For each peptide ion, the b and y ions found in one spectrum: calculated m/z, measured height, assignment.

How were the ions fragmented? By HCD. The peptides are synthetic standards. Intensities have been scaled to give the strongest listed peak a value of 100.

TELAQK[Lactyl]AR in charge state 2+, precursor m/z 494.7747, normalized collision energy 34
175.119,25 = y1;
231.098,73 = b2;
246.156,14 = y2;
287.669,2 = y4(2+);
323.188,1 = y5(2+);
344.182,9 = b3;
379.730,1 = y6(2+);
415.219,1 = b4;
446.272,19 = y3;
574.331,41 = y4;
645.368,91 = y5;
758.452,100 = y6;
887.495,6 = y7

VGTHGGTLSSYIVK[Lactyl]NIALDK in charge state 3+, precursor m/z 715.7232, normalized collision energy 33
147.113,42 = y1;
157.097,9 = b2;
258.145,13 = b3;
262.140,47 = y2;
375.224,32 = y3;
395.204,8 = b4;
437.256,10 = y7(2+);
446.261,53 = y4;
449.225,5 = b10(2+);
452.225,6 = b5;
486.790,14 = y8(2+);
530.757,6 = b11(2+);
543.332,3 = y9(2+);
559.345,24 = y5;
587.299,4 = b12(2+);
610.294,15 = b7;
673.388,66 = y6;
723.378,28 = b8;
736.891,5 = b14(2+);
810.410,16 = b9;
850.454,4 = b16(2+);
873.504,87 = y7;
897.442,46 = b10;
972.572,100 = y8;
1060.506,75 = b11;
1085.656,36 = y9;
1173.590,35 = b12;
1248.720,3 = y10;
1272.658,25 = b13

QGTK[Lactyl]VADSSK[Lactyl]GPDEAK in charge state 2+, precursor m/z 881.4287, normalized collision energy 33
147.113,8 = y1;
218.150,10 = y2;
287.135,15 = b3;
347.193,7 = y3;
559.272,16 = y5;
616.294,48 = y6;
816.410,14 = y7;
817.399,3 = y15(2+);
903.442,13 = y8;
990.474,33 = y9;
1105.501,38 = y10;
1176.538,100 = y11;
1275.606,19 = y12

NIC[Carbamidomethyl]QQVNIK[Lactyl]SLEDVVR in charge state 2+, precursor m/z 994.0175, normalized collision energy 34
175.119,25 = y1;
228.134,23 = b2;
274.187,9 = y2;
373.256,24 = y3;
488.283,15 = y4;
617.325,11 = y5;
730.409,13 = y6;
817.441,52 = y7;
1017.557,66 = y8;
1130.642,29 = y9;
1244.684,100 = y10;
1343.753,50 = y11;
1471.812,31 = y12;
1599.870,16 = y13

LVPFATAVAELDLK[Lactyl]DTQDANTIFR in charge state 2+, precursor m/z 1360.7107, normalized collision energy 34
175.119,100 = y1;
650.362,20 = y5;
721.399,45 = y6;
1065.532,52 = y9;
1180.559,52 = y10;
1380.675,25 = y11;
1493.759,49 = y12;
1608.786,33 = y13;
1921.950,24 = y16

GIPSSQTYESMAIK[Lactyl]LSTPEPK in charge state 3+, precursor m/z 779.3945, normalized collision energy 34
147.113,68 = y1;
171.113,100 = b2;
244.166,12 = y2;
268.166,18 = b3;
355.198,21 = b4;
442.230,24 = b5;
470.261,16 = y4;
570.288,15 = b6;
571.309,64 = y5;
658.341,15 = y6

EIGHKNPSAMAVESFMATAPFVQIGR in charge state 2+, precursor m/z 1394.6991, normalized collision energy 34
175.119,39 = y1;
232.140,36 = y2;
345.224,24 = y3;
473.283,19 = y4;
572.352,16 = y5;
816.473,100 = y7;
887.510,38 = y8;
988.557,24 = y9;
1059.595,15 = y10

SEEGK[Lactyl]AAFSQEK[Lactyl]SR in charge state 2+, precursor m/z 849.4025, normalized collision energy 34
175.119,27 = y1;
217.082,19 = b2;
262.151,9 = y2;
346.124,9 = b3;
403.146,6 = b4;
462.267,11 = y3;
591.310,16 = y4;
603.262,5 = b5;
719.368,10 = y5;
806.400,49 = y6;
953.469,62 = y7;
1024.506,78 = y8;
1095.543,100 = y9;
1295.659,6 = y10;
1352.680,18 = y11;
1481.723,7 = y12